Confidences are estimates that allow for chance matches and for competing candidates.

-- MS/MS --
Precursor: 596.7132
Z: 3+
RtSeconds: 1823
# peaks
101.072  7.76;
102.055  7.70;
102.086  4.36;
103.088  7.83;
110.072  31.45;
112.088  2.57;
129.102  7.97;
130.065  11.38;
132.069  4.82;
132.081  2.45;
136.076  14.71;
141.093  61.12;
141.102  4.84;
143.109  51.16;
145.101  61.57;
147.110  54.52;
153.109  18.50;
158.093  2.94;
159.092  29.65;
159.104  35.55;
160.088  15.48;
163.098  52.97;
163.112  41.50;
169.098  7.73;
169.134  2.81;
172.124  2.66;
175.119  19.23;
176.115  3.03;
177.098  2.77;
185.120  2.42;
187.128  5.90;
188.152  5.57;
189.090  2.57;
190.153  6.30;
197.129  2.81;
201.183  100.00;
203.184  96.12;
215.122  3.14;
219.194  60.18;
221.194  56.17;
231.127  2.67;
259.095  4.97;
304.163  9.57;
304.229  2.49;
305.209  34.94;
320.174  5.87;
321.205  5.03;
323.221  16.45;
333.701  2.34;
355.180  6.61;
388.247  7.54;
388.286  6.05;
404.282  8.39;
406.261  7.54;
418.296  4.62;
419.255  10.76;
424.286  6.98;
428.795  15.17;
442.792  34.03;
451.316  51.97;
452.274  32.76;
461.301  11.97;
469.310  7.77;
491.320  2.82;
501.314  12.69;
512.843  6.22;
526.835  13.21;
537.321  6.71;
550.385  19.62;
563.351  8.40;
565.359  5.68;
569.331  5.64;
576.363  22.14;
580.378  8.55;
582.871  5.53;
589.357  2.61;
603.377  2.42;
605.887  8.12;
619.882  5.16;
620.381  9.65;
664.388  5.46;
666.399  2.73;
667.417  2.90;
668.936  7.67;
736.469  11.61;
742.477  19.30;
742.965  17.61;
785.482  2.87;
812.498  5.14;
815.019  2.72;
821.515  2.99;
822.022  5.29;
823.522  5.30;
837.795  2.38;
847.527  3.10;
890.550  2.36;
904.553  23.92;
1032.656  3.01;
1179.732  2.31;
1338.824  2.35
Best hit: (+304.21)-FK(+304.21)PAWVK(+304.21) (confident)
Modified residues: an iTRAQ 8-plex tag on the N-terminus, an iTRAQ 8-plex tag on K2 and an iTRAQ 8-plex tag on K7; Calculated mass: 1787.1226 Da; Precursor mass error: -2.7 ppm; Matched intensity: 18%; Bond coverage: 6 of 6; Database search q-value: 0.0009; Order not fixed by the main ion series: none
Peaks accounted for:
Imm-W	159.092
cleaved tag	305.209
a_1	424.286
b_2(2+)	442.792
y_1	451.316
b_1	452.274
b_3(2+)	491.320
b_4(2+)	526.835
y_2	550.385
b_5(2+)	619.882
y_6(2+)	668.936
y_3	736.469
y_5	904.553

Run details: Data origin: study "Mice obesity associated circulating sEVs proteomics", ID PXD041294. The sample: organism: Mus musculus; strain: C57BL/6; material: circulating small extracellular vesicles from blood; extract: ultracentrifugation-purified small extracellular vesicles, tryptic peptides; diet: control diet and high fat diet samples mixed (iTRAQ). The digestion used trypsin. Note that the instrument was Q Exactive.